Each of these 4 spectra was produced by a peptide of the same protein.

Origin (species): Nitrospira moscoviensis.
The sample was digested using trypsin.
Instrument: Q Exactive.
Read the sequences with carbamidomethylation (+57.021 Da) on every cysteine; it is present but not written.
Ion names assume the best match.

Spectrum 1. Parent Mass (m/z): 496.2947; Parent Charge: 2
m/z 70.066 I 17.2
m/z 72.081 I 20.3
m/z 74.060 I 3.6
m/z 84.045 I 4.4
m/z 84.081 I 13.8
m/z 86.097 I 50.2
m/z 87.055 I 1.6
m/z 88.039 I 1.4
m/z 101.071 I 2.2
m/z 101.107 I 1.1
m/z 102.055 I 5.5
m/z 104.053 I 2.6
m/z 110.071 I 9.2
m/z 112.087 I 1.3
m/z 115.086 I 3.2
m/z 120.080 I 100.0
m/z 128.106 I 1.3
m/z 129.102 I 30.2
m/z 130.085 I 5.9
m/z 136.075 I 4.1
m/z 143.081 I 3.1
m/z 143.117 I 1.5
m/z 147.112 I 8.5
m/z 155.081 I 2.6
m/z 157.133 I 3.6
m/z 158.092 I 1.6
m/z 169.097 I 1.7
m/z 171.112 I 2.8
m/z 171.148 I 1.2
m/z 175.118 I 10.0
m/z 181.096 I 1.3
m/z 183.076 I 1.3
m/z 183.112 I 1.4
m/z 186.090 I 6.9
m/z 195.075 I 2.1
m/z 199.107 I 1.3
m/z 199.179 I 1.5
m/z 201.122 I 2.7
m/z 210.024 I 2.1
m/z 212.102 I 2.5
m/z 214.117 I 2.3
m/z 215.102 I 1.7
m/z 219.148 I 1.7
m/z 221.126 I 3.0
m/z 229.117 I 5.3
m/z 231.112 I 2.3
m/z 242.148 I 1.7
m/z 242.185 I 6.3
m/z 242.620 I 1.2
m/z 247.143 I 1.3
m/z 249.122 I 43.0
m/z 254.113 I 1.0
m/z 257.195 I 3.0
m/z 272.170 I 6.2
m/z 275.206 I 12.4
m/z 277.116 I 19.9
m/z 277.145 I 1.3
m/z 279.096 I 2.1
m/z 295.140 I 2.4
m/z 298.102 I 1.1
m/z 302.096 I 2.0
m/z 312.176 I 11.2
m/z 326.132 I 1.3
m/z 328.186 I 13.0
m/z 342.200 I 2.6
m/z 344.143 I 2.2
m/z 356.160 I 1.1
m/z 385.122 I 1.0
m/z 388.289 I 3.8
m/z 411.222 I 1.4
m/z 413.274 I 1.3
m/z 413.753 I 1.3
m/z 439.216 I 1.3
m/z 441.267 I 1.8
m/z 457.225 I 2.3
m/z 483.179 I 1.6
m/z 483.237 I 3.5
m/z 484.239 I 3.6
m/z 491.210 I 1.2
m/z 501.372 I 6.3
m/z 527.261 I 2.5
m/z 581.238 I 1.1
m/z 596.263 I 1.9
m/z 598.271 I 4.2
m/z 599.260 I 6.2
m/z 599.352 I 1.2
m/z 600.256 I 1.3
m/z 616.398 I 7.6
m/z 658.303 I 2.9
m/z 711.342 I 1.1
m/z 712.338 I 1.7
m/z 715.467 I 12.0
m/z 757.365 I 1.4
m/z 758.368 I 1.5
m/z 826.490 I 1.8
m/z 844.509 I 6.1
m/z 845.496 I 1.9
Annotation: 147.11 y1 +K, 275.21 y2 +K, 388.29 y3 +L, 501.37 y4 +L, 616.40 y5 +D, 715.47 y6 +V, 844.51 y7 +E, 277.12 b2 +FE, 491.21 b4 +VD, 129.10 y1-H2O, 130.09 y1-NH3, 257.20 y2-H2O, 826.49 y7-H2O, 413.75 y7-H2O++, 249.12 a2, 201.12 int(EV-CO), 215.10 int(VD), 229.12 int(EV), 242.19 int(LK), 326.13 int(EVD-H2O), 328.19 int(VDL), 342.20 int(DLL), 344.14 int(EVD), 441.27 int(VDLL), 457.23 int(EVDL), 72.08 Imm-V, 84.05 Imm-E-H2O, 84.08 Imm-K-NH3, 86.10 Imm-L/I, 88.04 Imm-D, 101.11 Imm-K, 102.06 Imm-E, 120.08 Imm-F
Suggested sequence: FEVDLLKK, probability 0.99

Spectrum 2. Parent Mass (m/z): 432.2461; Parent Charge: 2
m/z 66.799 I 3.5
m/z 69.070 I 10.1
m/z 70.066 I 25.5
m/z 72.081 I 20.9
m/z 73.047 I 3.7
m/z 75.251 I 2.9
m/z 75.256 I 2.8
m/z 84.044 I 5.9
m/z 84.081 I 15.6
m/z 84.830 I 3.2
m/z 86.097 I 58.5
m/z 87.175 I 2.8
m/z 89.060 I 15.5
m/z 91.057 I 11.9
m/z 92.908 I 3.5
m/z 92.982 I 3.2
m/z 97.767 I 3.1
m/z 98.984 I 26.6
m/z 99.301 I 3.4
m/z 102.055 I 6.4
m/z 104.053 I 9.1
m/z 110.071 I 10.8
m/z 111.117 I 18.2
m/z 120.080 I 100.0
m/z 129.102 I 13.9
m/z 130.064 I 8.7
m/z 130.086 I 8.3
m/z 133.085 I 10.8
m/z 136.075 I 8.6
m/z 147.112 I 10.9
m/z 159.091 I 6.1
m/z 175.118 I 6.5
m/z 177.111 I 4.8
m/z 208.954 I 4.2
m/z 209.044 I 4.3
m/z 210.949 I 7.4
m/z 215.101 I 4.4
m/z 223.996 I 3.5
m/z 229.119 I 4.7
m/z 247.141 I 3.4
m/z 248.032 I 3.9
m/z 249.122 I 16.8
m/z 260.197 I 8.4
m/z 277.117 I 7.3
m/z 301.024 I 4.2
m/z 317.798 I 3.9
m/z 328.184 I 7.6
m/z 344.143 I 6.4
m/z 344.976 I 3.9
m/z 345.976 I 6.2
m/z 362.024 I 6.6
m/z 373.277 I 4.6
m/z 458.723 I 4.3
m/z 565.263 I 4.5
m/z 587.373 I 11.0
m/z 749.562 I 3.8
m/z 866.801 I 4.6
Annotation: 147.11 y1 +K, 260.20 y2 +L, 373.28 y3 +L, 587.37 y5 +VD, 277.12 b2 +FE, 129.10 y1-H2O, 130.09 y1-NH3, 249.12 a2, 215.10 int(VD), 229.12 int(EV), 328.18 int(VDL), 344.14 int(EVD), 72.08 Imm-V, 84.04 Imm-E-H2O, 84.08 Imm-K-NH3, 86.10 Imm-L/I, 102.06 Imm-E, 120.08 Imm-F
Suggested sequence: FEVDLLK, probability 0.95

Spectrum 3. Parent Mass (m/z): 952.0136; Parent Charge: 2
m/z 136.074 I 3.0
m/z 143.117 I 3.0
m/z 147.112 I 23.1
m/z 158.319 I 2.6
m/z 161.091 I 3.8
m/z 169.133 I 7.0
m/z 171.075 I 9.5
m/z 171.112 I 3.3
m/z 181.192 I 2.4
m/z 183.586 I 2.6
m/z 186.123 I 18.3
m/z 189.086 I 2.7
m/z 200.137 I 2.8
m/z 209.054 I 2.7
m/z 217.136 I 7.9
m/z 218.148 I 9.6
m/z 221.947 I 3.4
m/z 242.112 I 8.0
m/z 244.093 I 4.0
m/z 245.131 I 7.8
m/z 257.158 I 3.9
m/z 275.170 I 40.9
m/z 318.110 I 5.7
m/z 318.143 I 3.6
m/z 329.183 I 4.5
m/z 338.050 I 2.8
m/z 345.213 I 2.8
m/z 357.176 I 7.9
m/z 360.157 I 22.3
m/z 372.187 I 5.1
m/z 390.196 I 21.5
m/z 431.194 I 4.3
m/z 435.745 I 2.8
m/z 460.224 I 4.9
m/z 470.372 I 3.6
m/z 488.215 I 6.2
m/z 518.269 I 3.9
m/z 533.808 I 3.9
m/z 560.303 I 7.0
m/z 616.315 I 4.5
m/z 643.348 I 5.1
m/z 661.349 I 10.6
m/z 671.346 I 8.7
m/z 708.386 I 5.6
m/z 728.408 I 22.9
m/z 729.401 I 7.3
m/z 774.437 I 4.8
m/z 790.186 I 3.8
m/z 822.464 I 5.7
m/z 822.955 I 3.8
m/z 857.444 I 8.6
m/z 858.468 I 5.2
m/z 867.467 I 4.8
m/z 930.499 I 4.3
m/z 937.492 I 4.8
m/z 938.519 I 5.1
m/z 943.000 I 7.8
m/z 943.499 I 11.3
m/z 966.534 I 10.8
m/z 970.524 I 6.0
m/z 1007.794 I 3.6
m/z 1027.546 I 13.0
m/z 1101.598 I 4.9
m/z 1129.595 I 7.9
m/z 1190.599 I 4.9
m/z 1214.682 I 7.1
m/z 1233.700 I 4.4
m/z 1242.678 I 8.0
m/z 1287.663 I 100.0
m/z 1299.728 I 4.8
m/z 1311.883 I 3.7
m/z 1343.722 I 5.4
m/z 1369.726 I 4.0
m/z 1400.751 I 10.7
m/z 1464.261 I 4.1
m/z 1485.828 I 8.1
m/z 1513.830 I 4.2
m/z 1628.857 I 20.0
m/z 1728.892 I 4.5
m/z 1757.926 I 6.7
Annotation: 147.11 y1 +K, 218.15 y2 +A, 275.17 y3 +G, 390.20 y4 +D, 560.30 y6 +GI, 661.35 y7 +T, 774.44 y8 +L, 937.49 y9 +Y, 822.46 y16++, 189.09 b2 +ST, 357.18 b4 +AP, 671.35 b7 +TGR, 867.47 b9 +PV, 966.53 b10 +V, 1129.60 b11 +Y, 1242.68 b12 +L, 1343.72 b13 +T, 1400.75 b14 +G, 1513.83 b15 +I, 1628.86 b16 +D, 200.14 y2-H2O, 257.16 y3-H2O, 372.19 y4-H2O, 643.35 y7-H2O, 1214.68 y12-H2O, 171.08 b2-H2O, 242.11 b3-H2O, 161.09 a2, 329.18 a4, 1101.60 a11, 1485.83 a15, 943.00 p-H2O++, 943.50 p-NH3++, 143.12 int(GI-CO), 171.11 int(GI), 244.09 int(DGA), 136.07 Imm-Y
Suggested sequence: STAPTGRPVVYLTGIDGAK, probability 0.99
Probable co-eluting peptide: LMDAGKPYGIEPIGSQAR, charge 2, m/z 951.99; its peaks: 245.13 b2, 360.16 b3, 431.19 b4, 488.22 b5, 518.27 y5, 857.44 y8, 970.52 y9, 1027.55 y10, 1287.66 y12

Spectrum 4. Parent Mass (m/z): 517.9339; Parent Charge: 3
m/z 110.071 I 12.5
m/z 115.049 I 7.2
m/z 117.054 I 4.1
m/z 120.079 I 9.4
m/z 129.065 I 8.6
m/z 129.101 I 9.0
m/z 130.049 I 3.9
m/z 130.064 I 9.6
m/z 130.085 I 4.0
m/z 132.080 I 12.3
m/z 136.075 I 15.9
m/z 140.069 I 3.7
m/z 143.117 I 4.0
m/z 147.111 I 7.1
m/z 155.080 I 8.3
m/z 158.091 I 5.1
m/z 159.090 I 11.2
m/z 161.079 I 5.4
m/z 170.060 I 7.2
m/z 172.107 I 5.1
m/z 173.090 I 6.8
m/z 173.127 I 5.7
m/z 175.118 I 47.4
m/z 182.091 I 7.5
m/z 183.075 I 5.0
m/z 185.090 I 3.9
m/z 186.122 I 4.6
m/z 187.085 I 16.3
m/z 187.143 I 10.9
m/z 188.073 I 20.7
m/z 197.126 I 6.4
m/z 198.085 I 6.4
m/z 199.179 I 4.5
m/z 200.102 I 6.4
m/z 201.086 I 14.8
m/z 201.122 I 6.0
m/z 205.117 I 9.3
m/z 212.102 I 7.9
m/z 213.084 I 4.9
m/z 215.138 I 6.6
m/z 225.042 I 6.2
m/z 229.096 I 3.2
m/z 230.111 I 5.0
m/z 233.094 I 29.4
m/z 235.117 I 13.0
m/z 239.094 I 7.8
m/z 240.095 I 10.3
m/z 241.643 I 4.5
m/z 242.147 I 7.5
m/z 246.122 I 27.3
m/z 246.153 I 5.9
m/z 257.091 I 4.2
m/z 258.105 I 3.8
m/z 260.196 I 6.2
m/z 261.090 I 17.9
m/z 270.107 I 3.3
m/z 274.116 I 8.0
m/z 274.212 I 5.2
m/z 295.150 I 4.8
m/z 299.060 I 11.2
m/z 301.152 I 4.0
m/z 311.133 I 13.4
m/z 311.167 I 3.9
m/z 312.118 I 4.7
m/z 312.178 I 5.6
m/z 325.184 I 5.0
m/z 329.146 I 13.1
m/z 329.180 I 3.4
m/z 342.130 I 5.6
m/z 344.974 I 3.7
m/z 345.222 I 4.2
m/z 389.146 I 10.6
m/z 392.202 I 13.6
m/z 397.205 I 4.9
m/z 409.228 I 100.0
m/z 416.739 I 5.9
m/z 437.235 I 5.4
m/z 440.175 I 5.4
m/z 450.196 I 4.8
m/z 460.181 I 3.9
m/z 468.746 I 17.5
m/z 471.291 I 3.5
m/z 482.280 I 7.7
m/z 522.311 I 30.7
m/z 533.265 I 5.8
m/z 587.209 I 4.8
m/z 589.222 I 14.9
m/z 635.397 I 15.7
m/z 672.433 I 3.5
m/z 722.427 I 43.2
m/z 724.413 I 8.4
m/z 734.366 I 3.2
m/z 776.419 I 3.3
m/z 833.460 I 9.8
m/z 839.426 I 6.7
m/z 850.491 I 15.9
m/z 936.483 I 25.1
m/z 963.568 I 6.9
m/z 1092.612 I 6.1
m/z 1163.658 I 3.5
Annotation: 175.12 y1 +R, 312.18 y2 +H, 409.23 y3 +P, 205.12 y3++, 522.31 y4 +L, 635.40 y5 +L, 722.43 y6 +S, 850.49 y7 +Q, 963.57 y8 +I, 482.28 y8++, 1092.61 y9 +E, 1163.66 y10 +A, 261.09 b2 +ME, 389.15 b3 +Q, 460.18 b4 +A, 589.22 b5 +E, 158.09 y1-NH3, 295.15 y2-NH3, 392.20 y3-NH3, 833.46 y7-NH3, 416.74 y7-H2O++, 233.09 a2, 172.11 int(QA-CO), 173.09 int(AE-CO), 173.13 int(SL-CO), 183.08 int(AE-H2O), 200.10 int(QA), 201.09 int(AE), 201.12 int(SL), 230.11 int(EQ-CO), 235.12 int(PH), 240.10 int(EQ-H2O), 242.15 int(IQ), 258.11 int(EQ), 311.13 int(EQA-H2O), 311.17 int(IQS-H2O), 329.15 int(EQA), 329.18 int(IQS), 110.07 Imm-H
Suggested sequence: MEQAEIQSLLPHR, probability 0.99

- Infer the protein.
  3-hydroxyacyl-[acyl-carrier-protein] dehydratase FabZ (fabZ, A0A0K2GGH0).

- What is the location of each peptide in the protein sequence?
  MEQAEIQSLLPHR (1-13), STAPTGRPVVYLTGIDGAK (74-92), FEVDLLK (105-111), FEVDLLKK (105-112).

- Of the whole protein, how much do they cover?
  40 out of 144 residues (28%).